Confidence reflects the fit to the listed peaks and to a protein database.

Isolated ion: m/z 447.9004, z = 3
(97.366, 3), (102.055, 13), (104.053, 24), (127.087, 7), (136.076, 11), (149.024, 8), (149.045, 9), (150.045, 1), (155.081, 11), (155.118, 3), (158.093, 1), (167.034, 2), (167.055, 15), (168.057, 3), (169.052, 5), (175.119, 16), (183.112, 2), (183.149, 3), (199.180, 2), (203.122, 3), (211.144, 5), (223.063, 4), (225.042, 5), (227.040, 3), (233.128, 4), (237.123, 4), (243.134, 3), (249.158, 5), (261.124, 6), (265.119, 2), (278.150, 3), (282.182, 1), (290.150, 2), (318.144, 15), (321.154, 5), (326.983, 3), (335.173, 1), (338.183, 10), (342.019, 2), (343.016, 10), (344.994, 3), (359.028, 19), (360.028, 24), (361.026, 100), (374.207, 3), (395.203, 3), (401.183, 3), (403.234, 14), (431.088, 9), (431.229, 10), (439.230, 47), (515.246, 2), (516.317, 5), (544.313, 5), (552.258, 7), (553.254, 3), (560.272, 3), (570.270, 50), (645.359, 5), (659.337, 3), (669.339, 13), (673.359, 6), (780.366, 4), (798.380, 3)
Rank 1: GPYILEVMTYR
Confidence: near certain, 99%
Modified residues: none | Formula: C62H96N14O17S | Calculated mass: 1340.6799 Da | Species: Paracoccus denitrificans
Assignments: 175.119 = y(1); 338.183 = y(2); 439.230 = y(3); 570.270 = y(4); 669.339 = y(5); 335.173 = y(5)^2; 798.380 = y(6); 155.081 = b(2); 318.144 = b(3); 431.229 = b(4); 544.313 = b(5); 673.359 = b(6); 158.093 = y(1)-NH3; 321.154 = y(2)-NH3; 552.258 = y(4)-H2O; 780.366 = y(6)-H2O; 127.087 = a(2); 290.150 = a(3); 403.234 = a(4); 516.317 = a(5); 645.359 = a(6); 233.128 = int PY-CO; 237.123 = int TY-CO; 243.134 = int LE; 261.124 = int PY; 265.119 = int TY; 374.207 = int PYI; 102.055 = immonium E; 104.053 = immonium M; 136.076 = immonium Y

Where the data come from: Source organism: Paracoccus denitrificans SD1. Recorded for this sample: material: cells. The proteins were cleaved with trypsin. Instrument: Orbitrap Exploris 480; fragmentation: HCD.